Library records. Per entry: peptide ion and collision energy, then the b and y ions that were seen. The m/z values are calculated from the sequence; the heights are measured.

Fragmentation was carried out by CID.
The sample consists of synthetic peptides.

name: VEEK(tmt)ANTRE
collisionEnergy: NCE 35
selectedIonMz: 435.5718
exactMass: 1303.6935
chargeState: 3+
mz_values: [148.060,229.118,304.162,358.161,393.732,405.209,450.753,474.277,501.277,519.252,538.799,579.327,590.289,603.320,786.456]
intensity_values: [10,290,20,480,130,190,40,350,20,250,1000,100,260,330,40]
ion: ["y1","b2","y2","b3","b5++","y3","b6++","y6++","b7++","y4","y7++","b8++","y5","y8++","b5"]

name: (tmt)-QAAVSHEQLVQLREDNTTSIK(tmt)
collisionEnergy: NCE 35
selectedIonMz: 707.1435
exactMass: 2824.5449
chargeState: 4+
mz_values: [358.229,376.276,389.747,412.235,429.266,476.756,489.360,500.303,540.785,544.975,563.991,568.803,576.392,582.670,597.327,599.371,607.006,625.356,645.348,646.862,668.371,677.440,683.362,686.403,710.891,714.057,717.045,743.068,750.727,767.433,776.090,778.487,779.738,799.769,816.960,823.462,845.484,873.502,892.530,910.005,937.531,952.505,967.518,1002.052,1007.557,1024.540,1070.582,1075.064,1114.098,1125.587,1136.600,1169.103]
intensity_values: [50,290,20,190,60,550,180,160,610,10,50,10,450,20,710,270,50,20,710,410,180,300,280,740,160,30,200,60,110,790,20,60,90,30,1000,130,30,680,280,40,840,50,80,620,20,110,50,60,20,30,20,10]
ion: ["b1","y1","y5++","b6++","b2","b7++","y2","b3","b8++","y12+++","b13+++","y8++","y3","y13+++","b9++","b4","b14+++","y14+++","b15+++","b10++","y15+++","y4","b16+++","b5","b11++","y16+++","b17+++","y17+++","b18+++","b12++","y18+++","y5","b19+++","y19+++","y12++","b6","b13++","y13++","y6","b14++","y14++","b7","b15++","y15++","y7","b16++","y16++","b17++","y17++","b18++","y8","b19++"]

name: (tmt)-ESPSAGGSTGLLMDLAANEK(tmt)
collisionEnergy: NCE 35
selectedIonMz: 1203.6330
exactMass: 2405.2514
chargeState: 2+
mz_values: [359.213,376.276,446.245,505.318,619.361,630.330,673.881,690.398,701.367,702.392,758.388,761.435,815.410,874.520,902.442,981.014,989.547,1003.489,1024.530,1060.511,1120.587,1173.595,1233.671,1286.679,1346.755,1403.777,1417.719,1504.824,1532.746,1591.856,1645.830,1648.878,1705.899,1716.868,1776.936,1787.905,1863.968,1901.948,1961.021]
intensity_values: [80,110,150,100,180,100,80,280,170,30,90,240,110,1000,120,70,290,100,50,120,330,300,260,230,70,180,150,110,710,70,130,80,190,150,50,90,20,40,150]
ion: ["b1","y1","b2","y2","y3","b4","y10++","y4","b5","y11++","b6","y5","b7","y6","b8","y18++","y7","b9","y19++","b10","y8","b11","y9","b12","y10","y11","b13","y12","b14","y13","b15","y14","y15","b16","y16","b17","y17","b18","y18"]

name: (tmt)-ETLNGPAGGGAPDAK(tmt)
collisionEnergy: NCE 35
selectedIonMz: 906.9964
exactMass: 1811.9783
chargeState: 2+
mz_values: [359.213,376.276,447.313,460.260,535.296,562.340,563.806,573.345,620.828,659.393,677.370,687.387,727.894,730.430,744.409,787.451,841.462,844.473,901.494,912.499,969.520,972.531,1026.542,1069.584,1083.563,1126.605,1154.600,1240.648,1251.653,1353.732,1366.680,1437.717,1454.780]
intensity_values: [230,390,1000,210,10,30,50,160,30,600,80,390,40,100,250,160,110,140,60,50,140,60,100,170,150,560,390,210,40,70,780,270,400]
ion: ["b1","y1","y2","b2","y10++","y3","y11++","b3","y12++","y4","y13++","b4","y14++","y5","b5","y6","b6","y7","y8","b7","b8","y9","b9","y10","b10","y11","b11","y12","b12","y13","b13","b14","y14"]